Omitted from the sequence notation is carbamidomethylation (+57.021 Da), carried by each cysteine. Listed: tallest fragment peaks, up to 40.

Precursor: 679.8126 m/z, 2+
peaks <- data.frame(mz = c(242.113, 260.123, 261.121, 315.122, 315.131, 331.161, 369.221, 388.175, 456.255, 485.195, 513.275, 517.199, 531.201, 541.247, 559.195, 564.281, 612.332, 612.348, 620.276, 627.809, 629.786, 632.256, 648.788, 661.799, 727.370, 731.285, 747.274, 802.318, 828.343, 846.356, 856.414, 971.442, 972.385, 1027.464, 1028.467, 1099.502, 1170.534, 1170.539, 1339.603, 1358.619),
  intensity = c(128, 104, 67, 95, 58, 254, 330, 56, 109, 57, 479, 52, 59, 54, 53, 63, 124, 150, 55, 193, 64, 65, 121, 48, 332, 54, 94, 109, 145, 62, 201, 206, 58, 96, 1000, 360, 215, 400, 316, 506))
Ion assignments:
y10+: 1028.467
precursor+: 1358.619
y5+: 513.275
y12+: 1170.539
y11+: 1099.502
y7+: 727.370
y3+: 369.221
b4+: 331.161
y9+: 971.442
y8+: 856.414
y6+: 612.348
b9-H2O+: 828.343
b3-H2O+: 242.113
y4+: 456.255
b3+: 260.123
b8+: 747.274
b7+: 632.256
b9+: 846.356
int(AAGD): 315.131
b11-H2O+: 972.385
b6-H2O+: 485.195
y13-H2O++: 620.276
y11-H2O++: 541.247
Shortlist:
* TSAAGDEDVGSPPR, firm
Calculated mass: 1357.6110 Da
Share of listed intensity explained: 74%
Bonds covered: 10 of 13
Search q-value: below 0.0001
Protein's organism: Caulobacter vibrioides
Order taken from the database: T1-S2, P12-R14

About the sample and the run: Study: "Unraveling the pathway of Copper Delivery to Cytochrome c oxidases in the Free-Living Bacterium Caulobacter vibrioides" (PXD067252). Organism(s): Caulobacter vibrioides NA1000. Experimental condition: strain: NA1000; material: whole cells. Digested with trypsin. Tandem mass spectra were obtained on timsTOF Pro.